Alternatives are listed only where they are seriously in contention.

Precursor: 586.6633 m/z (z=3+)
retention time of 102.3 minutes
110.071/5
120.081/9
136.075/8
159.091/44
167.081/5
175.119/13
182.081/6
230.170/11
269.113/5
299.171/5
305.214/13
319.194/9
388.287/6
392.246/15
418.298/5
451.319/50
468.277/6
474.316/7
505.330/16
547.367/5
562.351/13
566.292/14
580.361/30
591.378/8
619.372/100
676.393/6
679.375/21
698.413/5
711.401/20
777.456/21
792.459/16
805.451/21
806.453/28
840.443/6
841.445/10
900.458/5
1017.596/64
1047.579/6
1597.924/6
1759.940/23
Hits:
1. [+304.2071]-SLNWLEMEK[+304.2071] (firm)
Modifications: a TMTpro tag on the N-terminus and a TMTpro tag on K9 | Molecular formula: C67[13C]14H130N14[15N]4O22S | Mass error: +0.1 ppm | Explained intensity: 54% | Protein: Proteasome assembly chaperone 2 (Psmg2, Q9EST4) | Species: Mus musculus | Observed mass: 1756.968 Da | Residues the ladder does not order: none
Labelled peaks: 159.091 [Imm-W], 305.214 [cleaved tag], 392.246 [b1], 451.319 [y1], 505.330 [b2], 562.351 [y2-18], 580.361 [y2], 591.378 [a3], 619.372 [b3], 711.401 [y3], 777.456 [a4], 805.451 [b4], 840.443 [y4], 1047.579 [b6]

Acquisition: Sampled organism(s): Mus musculus. Conditions of this sample: material: chondrocytes; extract: total protein (unenriched); fraction: 12. Proteins were cut into peptides with trypsin. The peptides were measured on Orbitrap Fusion Lumos.